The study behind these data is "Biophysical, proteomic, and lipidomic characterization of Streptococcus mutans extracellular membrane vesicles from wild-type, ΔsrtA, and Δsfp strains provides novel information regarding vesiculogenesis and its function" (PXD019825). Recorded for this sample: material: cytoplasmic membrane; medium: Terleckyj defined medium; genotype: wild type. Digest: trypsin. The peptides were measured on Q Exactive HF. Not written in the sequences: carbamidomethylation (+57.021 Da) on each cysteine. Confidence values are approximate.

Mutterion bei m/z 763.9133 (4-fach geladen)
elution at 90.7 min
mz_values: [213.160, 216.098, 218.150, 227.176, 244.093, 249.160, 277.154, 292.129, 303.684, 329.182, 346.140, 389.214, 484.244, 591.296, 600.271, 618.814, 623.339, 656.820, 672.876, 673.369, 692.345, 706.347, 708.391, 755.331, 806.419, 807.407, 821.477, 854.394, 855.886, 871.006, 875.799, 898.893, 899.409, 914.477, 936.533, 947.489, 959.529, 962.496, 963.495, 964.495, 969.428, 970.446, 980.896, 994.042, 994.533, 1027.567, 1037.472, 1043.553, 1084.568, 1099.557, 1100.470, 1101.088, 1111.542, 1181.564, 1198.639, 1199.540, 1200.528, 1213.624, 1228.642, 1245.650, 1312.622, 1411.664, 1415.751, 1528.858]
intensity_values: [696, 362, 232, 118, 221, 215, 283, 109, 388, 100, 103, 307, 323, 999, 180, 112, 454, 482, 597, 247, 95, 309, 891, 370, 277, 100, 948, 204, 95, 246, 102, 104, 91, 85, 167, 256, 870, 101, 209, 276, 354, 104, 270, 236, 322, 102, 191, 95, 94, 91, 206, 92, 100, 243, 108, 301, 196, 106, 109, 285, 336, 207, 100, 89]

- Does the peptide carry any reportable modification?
  No reportable modification.

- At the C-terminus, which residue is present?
  Lysine, symbol K.

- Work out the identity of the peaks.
  218.150 y2
389.214 y4
1245.650 y12
623.339 y12 2+
672.876 y13 2+
1415.751 y14
708.391 y14 2+
1528.858 y15
821.477 y16 2+
871.006 y17 2+
936.533 y18 2+
994.042 y19 2+
1101.088 y21 2+
947.489 y27 3+
213.160 b2
484.244 b9 2+
1181.564 b11
591.296 b11 2+
1312.622 b12
656.820 b12 2+
1411.664 b13
706.347 b13 2+
1084.568 b20 2+
329.182 y7-NH3 2+
1228.642 y12-NH3
216.098 int(NT)
227.176 int(IL)
346.140 int(VDM)

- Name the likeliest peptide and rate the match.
  IVTDKASHDVDMVILAVGFRPNTALGNAK [0.99]

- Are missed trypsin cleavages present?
  1: after K5.

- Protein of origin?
  NADH oxidase (Q54453), residues 239 to 267 (other genes whose proteins hold it: 1).

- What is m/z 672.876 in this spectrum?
  m/z 672.876 represents y13 2+, namely the last 13 residues (VGFRPNTALGNAK), charge 2+.